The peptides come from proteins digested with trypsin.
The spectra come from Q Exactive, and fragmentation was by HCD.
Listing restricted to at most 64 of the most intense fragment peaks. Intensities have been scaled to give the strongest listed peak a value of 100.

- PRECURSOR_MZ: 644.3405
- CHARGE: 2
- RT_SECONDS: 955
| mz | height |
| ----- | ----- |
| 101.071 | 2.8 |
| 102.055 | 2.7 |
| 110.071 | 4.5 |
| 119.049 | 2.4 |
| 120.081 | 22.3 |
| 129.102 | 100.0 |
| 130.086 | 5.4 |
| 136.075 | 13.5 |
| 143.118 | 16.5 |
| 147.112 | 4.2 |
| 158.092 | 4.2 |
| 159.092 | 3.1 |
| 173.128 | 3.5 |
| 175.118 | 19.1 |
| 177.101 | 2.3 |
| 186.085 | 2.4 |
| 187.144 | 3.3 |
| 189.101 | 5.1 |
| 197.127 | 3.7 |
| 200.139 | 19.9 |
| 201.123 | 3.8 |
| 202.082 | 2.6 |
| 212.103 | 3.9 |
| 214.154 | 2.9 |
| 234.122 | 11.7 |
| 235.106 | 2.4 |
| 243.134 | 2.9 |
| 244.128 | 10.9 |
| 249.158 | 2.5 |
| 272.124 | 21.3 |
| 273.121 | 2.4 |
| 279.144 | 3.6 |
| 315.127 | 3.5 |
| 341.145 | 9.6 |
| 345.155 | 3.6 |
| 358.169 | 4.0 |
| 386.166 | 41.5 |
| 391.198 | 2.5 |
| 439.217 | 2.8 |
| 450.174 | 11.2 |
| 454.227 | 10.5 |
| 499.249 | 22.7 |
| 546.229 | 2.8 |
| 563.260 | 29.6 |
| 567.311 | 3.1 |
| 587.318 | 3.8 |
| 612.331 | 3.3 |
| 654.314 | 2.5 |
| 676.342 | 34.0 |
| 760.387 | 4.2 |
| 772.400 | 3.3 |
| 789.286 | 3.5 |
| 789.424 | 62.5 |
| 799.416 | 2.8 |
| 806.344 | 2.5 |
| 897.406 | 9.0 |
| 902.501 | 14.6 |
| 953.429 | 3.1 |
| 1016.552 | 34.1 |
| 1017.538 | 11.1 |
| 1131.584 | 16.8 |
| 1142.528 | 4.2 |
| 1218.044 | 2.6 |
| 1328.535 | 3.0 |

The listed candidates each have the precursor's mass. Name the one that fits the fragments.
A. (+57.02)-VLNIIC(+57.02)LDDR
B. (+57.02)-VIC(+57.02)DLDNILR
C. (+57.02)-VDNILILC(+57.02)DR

C
Matched ions (b and y): 2 for A, 2 for B and 12 for C.

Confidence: fairly confident, 90%
Peak assignments:
129.102  a1
158.092  y1-17
175.118  y1
244.128  a2
272.124  b2
273.121  y2-17
358.169  a3
386.166  b3
450.174  y3
499.249  b4
546.229  y4-17
563.260  y4
612.331  b5
676.342  y5
772.400  y6-17
789.424  y6
902.501  y7
1016.552  y8
1131.584  y9